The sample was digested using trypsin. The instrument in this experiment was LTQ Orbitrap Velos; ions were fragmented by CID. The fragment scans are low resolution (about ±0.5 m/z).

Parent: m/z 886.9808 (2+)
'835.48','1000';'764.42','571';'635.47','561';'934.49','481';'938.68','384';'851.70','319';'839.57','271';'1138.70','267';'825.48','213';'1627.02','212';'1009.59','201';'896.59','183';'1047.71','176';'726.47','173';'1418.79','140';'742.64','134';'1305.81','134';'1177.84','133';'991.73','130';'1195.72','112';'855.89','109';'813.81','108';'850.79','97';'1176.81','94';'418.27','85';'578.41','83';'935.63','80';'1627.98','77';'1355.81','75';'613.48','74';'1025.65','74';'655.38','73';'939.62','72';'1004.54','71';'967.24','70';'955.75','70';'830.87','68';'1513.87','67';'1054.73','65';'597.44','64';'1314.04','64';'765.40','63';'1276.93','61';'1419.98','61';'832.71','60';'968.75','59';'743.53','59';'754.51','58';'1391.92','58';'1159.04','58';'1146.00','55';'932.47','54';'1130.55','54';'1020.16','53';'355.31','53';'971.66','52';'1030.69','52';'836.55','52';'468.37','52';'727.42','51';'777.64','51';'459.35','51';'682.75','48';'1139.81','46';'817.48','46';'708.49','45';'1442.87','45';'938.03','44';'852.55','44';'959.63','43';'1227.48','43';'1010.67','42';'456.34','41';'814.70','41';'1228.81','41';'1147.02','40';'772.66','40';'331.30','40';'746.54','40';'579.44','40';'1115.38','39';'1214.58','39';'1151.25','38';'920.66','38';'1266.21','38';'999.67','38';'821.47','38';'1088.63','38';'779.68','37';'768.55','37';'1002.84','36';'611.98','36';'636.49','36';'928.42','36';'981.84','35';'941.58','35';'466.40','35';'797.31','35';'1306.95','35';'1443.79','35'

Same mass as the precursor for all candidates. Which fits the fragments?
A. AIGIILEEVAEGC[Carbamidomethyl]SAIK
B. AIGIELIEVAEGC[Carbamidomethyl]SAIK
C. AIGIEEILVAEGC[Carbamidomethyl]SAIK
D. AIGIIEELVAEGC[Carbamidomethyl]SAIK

D, AIGIIEELVAEGC[Carbamidomethyl]SAIK. The b and y ion matches total 21 for A, 21 for B, 22 for C and 25 for D.

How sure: confident, 99%
Ion assignments: y8 (835.48) | y7 (764.42) | y6 (635.47) | y9 (934.49) | b9 (938.68) | y16++ (851.70) | b8 (839.57) | b11 (1138.70) | b16 (1627.02) | b10 (1009.59) | y10 (1047.71) | b7 (726.47) | y13 (1418.79) | y12 (1305.81) | b12-H2O (1177.84) | b10-H2O (991.73) | b12 (1195.72) | y11 (1176.81) | y4 (418.27) | y5 (578.41) | y9 isotope (935.63) | b16 isotope (1627.98) | b13 (1355.81) | b9 isotope (939.62) | b6 (597.44) | y7 isotope (765.40) | y13 isotope (1419.98) | b4 (355.31) | y10-NH3 (1030.69) | y8 isotope (836.55) | b5 (468.37) | b7 isotope (727.42) | b11 isotope (1139.81) | y8-H2O (817.48) | b7-H2O (708.49) | b14 (1442.87) | b10 isotope (1010.67) | y3 (331.30) | b9-H2O (920.66) | b8-H2O (821.47) | y6 isotope (636.49) | y12 isotope (1306.95) | b14 isotope (1443.79)